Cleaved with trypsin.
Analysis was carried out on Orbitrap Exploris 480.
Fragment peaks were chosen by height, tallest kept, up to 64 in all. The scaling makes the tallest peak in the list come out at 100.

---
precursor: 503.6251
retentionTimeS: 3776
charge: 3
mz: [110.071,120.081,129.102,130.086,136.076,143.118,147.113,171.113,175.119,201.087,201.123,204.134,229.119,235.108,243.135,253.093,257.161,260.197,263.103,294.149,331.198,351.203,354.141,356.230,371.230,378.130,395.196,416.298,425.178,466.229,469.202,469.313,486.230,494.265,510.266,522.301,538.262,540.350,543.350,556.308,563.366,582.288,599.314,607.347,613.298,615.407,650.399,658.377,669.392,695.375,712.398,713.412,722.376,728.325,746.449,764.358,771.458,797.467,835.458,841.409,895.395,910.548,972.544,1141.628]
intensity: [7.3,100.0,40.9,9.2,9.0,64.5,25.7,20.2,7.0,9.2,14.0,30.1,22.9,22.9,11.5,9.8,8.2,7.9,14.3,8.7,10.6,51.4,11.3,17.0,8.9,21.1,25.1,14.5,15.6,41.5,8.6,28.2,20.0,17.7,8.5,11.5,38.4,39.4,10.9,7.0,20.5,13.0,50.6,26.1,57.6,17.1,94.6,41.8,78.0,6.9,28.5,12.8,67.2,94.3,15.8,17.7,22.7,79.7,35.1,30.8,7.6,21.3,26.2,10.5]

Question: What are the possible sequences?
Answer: KGENGLLFSFLRK
Match confidence: secure

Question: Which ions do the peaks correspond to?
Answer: Imm-F 120.081, y1-H2O 129.102, y1-NH3 130.086, y1 147.113, b5-NH3 2+ 235.108, y3 416.298, b5-NH3 469.202, b5 486.230, y4 563.366, b6-NH3 582.288, b6 599.314, y5 650.399, b7-NH3 695.375, b7 712.398, y6 797.467, y7 910.548
Probably mixed in: ATDHIPEMIEIIK, charge 3, m/z 503.94; its peaks: y2 260.197, b4 425.178, b5 538.262, y5 615.407, y6 746.449, b7 764.358, b8 895.395, y8 972.544